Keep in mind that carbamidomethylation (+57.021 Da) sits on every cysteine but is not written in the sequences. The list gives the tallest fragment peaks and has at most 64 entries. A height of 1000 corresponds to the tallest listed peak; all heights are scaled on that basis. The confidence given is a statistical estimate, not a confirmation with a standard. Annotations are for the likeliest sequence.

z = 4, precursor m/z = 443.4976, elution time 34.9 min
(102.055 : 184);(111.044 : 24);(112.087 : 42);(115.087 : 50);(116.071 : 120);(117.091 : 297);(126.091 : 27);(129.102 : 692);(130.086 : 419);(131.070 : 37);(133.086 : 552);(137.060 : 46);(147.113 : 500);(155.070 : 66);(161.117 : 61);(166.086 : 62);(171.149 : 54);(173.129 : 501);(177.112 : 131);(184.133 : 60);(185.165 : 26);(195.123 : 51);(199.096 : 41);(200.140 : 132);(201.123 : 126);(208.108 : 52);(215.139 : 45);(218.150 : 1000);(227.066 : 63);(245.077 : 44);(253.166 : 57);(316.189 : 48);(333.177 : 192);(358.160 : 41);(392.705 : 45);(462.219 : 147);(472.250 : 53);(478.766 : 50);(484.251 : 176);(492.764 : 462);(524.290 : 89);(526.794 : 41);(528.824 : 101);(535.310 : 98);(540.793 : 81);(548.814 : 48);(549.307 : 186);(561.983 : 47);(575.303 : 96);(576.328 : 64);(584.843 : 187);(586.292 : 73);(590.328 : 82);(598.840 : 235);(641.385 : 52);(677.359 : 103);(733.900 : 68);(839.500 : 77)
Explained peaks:
ion	m/z
immonium E	102.055
immonium R-NH3	112.087
y1-H2O	129.102
y1-NH3	130.086
y1	147.113
a2	173.129
y2-H2O	200.140
b2	201.123
y2	218.150
int. ED-H2O	227.066
int. ED	245.077
y3	333.177
int. LED	358.160
y4	462.219
b4	472.250
b8-NH3++	484.251
b8++	492.764
y13+++	524.290
y9++	528.824
b9-NH3++	540.793
b9++	549.307
y14+++	561.983
y5	575.303
b5	586.292
b10-NH3++	590.328
b10++	598.840
Proposed peptide: SLRDNELRIVLEDAK - 99%
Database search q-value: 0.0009
Observed mass: 1769.961 Da
Residues whose order the peaks leave open: R3-D4, L7-R8

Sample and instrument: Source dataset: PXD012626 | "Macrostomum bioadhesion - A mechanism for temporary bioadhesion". The sample under study is from Macrostomum lignano. Sample conditions: strain: DV1; material: adhesive footprints. Enzyme used for proteolysis: trypsin. Acquisition: HCD on Q Exactive.